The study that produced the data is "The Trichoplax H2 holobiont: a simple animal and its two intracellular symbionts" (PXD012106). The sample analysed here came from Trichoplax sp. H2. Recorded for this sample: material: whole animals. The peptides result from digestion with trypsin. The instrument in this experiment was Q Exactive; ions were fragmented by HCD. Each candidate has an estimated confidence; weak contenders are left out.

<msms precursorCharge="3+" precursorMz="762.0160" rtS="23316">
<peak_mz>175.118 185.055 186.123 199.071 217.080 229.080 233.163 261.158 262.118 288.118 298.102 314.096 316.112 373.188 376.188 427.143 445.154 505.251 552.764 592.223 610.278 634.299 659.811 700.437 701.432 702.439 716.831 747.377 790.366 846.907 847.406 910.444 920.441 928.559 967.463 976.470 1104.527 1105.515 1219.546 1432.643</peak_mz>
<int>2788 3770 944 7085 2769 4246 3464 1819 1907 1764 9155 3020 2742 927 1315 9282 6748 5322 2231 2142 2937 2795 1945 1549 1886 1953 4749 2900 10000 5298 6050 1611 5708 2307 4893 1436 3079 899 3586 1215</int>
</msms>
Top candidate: (ac)-ADSEFLFNVDHGYLEGLC(cam)R - almost certain
Molecular formula: C101H146N26O33S
Monoisotopic mass: 2283.0266 Da
Error: -0.2 ppm
Bonds covered: 15 of 18
From protein: V-type proton ATPase subunit (TRIADDRAFT_37067, B3RJ29)
Measured neutral mass: 2283.026 Da
Stretches of unproven order: A1-D2, G16-C18
Fragment assignments: 790.366 = y_13(2+) | 427.143 = b_4-H2O | 298.102 = b_3-H2O | 199.071 = internal SE-H2O | 445.154 = b_4 | 847.406 = y_14(2+)+i | 920.441 = y_15(2+) | 505.251 = y_4 | 846.907 = y_14(2+) | 967.463 = y_8 | 716.831 = y_12(2+) | 229.080 = b_2 | 1219.546 = y_10 | 233.163 = internal FL-CO | 1104.527 = y_9 | 610.278 = y_10(2+) | 747.377 = y_6 | 634.299 = y_5 | 175.118 = y_1 | 217.080 = internal SE | 316.112 = b_3 | 552.764 = y_9(2+) | 592.223 = b_5 | 659.811 = y_11(2+) | 262.118 = internal FN | 261.158 = internal FL | 288.118 = a_3 | 910.444 = y_7